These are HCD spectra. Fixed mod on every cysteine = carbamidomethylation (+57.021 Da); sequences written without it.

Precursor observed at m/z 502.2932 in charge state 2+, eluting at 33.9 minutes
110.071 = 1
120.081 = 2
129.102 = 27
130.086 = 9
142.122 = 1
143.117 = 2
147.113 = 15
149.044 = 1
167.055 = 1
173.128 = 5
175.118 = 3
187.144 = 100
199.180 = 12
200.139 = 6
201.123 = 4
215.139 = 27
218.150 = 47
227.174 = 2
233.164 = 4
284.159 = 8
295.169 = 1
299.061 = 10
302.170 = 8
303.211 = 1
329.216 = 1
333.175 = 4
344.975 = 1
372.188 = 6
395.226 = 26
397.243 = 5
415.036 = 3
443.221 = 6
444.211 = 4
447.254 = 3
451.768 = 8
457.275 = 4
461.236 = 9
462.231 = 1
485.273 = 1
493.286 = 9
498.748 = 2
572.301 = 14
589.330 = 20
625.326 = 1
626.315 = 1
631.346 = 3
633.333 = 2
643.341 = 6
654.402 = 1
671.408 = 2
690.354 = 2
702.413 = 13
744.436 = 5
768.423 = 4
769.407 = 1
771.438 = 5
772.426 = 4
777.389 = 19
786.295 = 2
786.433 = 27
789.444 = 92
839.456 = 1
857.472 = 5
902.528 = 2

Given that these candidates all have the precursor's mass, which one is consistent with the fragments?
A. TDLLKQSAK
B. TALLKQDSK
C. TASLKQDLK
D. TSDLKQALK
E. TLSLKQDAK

Candidate E. Ion types: b and y; matched: 6 for A, 4 for B, 4 for C, 4 for D and 16 for E.

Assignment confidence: 99%
Fragment assignments: y1-18 at 129.102 | y1-17 at 130.086 | y1 at 147.113 | a2 at 187.144 | y2-18 at 200.139 | y2-17 at 201.123 | b2 at 215.139 | y2 at 218.150 | b3-18 at 284.159 | y5^2 at 295.169 | b3 at 302.170 | int. SLK at 329.216 | y3 at 333.175 | int. KQD at 372.188 | y7^2 at 395.226 | b4-18 at 397.243 | y4-18 at 443.221 | y4-17 at 444.211 | y8^2 at 451.768 | int. SLKQ at 457.275 | y4 at 461.236 | int. LKQD at 485.273 | precursor-18^2 at 493.286 | y5-17 at 572.301 | y5 at 589.330 | b6 at 671.408 | y6 at 702.413 | b7-18 at 768.423 | b7-17 at 769.407 | y7-18 at 771.438 | y7-17 at 772.426 | b7 at 786.433 | y7 at 789.444 | b8-18 at 839.456 | b8 at 857.472 | y8 at 902.528